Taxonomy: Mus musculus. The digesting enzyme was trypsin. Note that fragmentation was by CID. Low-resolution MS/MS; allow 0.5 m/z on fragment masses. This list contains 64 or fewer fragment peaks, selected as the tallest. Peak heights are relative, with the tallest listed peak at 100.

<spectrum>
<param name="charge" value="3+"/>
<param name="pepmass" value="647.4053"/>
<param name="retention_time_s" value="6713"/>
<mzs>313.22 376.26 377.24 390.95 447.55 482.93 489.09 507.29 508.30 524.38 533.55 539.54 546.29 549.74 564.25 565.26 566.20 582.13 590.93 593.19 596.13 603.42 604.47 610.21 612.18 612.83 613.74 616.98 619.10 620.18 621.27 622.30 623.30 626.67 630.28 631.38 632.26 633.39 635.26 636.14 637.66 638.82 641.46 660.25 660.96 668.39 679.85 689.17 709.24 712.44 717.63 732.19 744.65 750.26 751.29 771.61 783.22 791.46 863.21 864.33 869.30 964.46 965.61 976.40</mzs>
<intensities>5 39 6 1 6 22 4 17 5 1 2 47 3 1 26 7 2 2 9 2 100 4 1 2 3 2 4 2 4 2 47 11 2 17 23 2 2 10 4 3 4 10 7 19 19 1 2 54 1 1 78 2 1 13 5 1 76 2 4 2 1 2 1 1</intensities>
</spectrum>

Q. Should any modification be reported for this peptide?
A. Yes, record a TMT 6/10/11-plex tag on the N-terminus and a TMT 6/10/11-plex tag on K15.

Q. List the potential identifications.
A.
* (+229.16)-APVLVALALIEGGMK(+229.16) [99%]

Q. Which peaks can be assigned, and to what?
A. 376.26 = y1; 507.29 = y2; 564.25 = y3; 621.27 = y4; 750.26 = y5; 482.93 = b8(2+); 539.54 = b9(2+); 596.13 = b10(2+); 660.25 = b11(2+); 689.17 = b12(2+); 717.63 = b13(2+); 783.22 = b14(2+); 546.29 = y3-H2O; 377.24 = y1 13C; 508.30 = y2 13C; 565.26 = y3 13C; 622.30 = y4 13C; 751.29 = y5 13C

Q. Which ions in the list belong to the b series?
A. b8, b9, b10, b11, b12, b13 and b14.

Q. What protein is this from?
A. Protein tyrosine phosphatase type IVA 1 (Ptp4a1, Q63739), residues 111 to 125.